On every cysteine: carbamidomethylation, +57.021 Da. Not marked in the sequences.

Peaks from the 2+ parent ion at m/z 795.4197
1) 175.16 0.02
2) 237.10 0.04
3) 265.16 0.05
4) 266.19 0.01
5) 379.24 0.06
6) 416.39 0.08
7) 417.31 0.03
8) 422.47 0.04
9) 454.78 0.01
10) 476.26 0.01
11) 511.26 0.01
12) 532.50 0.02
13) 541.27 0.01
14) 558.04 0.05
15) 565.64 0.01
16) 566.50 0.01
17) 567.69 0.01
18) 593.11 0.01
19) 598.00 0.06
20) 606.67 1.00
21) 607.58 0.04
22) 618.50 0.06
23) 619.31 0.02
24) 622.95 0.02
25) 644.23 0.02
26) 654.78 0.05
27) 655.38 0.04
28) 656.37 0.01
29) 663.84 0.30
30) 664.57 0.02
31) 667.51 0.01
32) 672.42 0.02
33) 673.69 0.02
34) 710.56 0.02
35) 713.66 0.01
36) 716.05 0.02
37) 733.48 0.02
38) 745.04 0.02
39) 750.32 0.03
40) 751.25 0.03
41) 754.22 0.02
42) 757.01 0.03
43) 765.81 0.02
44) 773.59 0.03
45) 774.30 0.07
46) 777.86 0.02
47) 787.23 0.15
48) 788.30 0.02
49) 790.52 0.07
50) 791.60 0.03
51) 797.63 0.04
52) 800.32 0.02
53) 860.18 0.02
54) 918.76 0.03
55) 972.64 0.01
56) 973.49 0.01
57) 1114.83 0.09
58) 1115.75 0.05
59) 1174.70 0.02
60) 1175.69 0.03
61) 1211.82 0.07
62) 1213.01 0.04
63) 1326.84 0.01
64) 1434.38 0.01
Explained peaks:
- 237.10: a2
- 265.16: b2
- 379.24: b3
- 416.39: y3
- 417.31: y3 isotope
- 558.04: y10++
- 606.67: y11++
- 618.50: y5
- 619.31: y5 isotope
- 655.38: b6-NH3
- 656.37: b6-NH3 isotope
- 663.84: y12++
- 672.42: b6
- 733.48: y6
- 773.59: y7-NH3
- 787.23: precursor-NH3++
- 790.52: y7
- 791.60: y7 isotope
- 918.76: y8
- 1114.83: y10
- 1115.75: y10 isotope
- 1211.82: y11
- 1213.01: y11 isotope
Top hit: TYNPPVKGDSDKIR - 0.99
Calculated mass: 1588.8209 Da
Backbone bonds with an ion: 8 of 13
Order not fixed by the main ion series: T1-Y2, P5-V6, S10-D11, K12-R14

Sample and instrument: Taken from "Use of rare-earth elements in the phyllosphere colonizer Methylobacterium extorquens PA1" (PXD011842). The material is from Methylorubrum extorquens PA1. Sample details: strain: PA1; material: bacterial cells. The peptides come from proteins digested with trypsin. Spectra from Orbitrap Fusion, fragmentation method HCD. MS2 resolution: low (0.5 m/z tolerance).